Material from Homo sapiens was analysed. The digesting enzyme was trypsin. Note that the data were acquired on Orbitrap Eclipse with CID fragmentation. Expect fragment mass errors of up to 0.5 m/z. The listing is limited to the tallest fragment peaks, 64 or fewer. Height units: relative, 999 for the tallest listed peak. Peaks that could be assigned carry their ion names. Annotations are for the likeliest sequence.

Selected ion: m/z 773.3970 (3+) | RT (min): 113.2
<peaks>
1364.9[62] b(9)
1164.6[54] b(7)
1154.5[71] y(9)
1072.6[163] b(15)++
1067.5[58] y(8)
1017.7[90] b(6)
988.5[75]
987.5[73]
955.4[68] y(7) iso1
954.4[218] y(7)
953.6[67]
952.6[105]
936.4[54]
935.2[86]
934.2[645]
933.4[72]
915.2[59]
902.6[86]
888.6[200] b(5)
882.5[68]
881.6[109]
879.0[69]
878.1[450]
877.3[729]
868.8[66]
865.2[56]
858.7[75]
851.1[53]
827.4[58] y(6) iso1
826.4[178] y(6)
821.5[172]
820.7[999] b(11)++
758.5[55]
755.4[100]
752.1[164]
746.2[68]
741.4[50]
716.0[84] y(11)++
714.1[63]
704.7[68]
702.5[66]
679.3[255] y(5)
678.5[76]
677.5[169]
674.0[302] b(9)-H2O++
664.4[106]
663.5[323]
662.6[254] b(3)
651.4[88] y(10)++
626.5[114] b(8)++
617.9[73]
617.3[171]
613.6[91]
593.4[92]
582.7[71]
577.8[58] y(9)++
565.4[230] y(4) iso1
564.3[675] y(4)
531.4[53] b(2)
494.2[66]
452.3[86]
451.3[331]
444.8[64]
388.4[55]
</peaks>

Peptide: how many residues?
Residues: 16.

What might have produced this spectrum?
(+304.21)-LLMLIEM(+15.99)SLQM(+15.99)DPEYR (0.99)

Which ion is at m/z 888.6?
At m/z 888.6 the ion is b(5), which denotes the first 5 residues (LLMLI), charge 1+.